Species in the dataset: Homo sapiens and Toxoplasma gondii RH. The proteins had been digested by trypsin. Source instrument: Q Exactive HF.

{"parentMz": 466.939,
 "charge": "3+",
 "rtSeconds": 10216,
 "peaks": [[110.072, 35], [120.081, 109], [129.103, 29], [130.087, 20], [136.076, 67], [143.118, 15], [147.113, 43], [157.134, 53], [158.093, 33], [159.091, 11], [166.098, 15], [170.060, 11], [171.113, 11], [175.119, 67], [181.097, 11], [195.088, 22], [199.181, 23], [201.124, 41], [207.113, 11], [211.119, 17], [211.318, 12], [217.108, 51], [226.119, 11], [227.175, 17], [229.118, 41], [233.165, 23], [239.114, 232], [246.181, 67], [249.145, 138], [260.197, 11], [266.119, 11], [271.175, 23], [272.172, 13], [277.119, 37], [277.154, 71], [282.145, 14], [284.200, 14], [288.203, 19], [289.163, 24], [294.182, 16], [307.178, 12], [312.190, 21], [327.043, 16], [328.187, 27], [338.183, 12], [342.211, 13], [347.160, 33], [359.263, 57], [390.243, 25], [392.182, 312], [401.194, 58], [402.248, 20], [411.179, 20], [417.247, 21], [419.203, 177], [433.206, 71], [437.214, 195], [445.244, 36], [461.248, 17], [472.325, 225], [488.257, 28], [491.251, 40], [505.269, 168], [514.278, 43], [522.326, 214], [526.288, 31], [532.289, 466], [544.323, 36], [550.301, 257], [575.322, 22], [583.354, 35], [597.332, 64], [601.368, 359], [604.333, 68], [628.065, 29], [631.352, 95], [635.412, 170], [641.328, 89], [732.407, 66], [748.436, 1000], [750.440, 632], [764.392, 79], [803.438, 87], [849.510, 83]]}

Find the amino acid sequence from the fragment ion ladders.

Taking the precursor at m/z 466.939 with its charge of 3+, we get a neutral mass of 1397.795 Da.

With water plus a proton (19.018) as the starting point, the y ladder from the C-terminus reads:
y1 147.113: +128.095 = K
y2 246.181: +99.068 = V
y3 359.263: +113.082 = L/I
y4 522.326: +163.063 = Y
y5 635.412: +113.086 = L/I
y6 750.440: +115.028 = D
y7 849.510: +99.070 = V
From the last y ion to the whole peptide (MH+): 549.29 = an unassigned stretch

b ions: N-terminus first, starting mass one proton (1.007):
b2 239.114: +238.107 = perhaps H + T (order unknown)
b4 437.214: +198.100 = perhaps P + T (order unknown)
b5 550.301: +113.087 = L/I
b7 764.392: +214.091 = perhaps D + V (order unknown)

Together the steps give (238.107 Da)(198.100 Da)LVDLYLVK, with each open stretch written as its mass. Leu and Ile weigh the same, so both are written L.

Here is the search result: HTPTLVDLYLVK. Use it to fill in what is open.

The gap of 238.107 is HT, calculated 238.107.
The gap of 198.100 is PT, calculated 198.100.
Its calculated mass is 1397.792 Da, and the precursor gives 1397.795.

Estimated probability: 99%
Fragment annotation:
y1	147.113
y2	246.181
y3	359.263
y4	522.326
y5	635.412
y6	750.440
y7	849.510
b2	239.114
b4	437.214
b5	550.301
b7	764.392
y1-H2O	129.103
y1-NH3	130.087
b4-H2O	419.203
b5-H2O	532.289
b6-H2O	631.352
a2	211.119
int. DL-CO	201.124
int. DL	229.118
int. LY	277.154
int. PTL-H2O	294.182
int. PTL	312.190
int. LVD	328.187
int. DLY	392.182
int. VDLY	491.251
int. DLYL	505.269
int. PTLVD	526.288
Imm-H	110.072
Imm-Y	136.076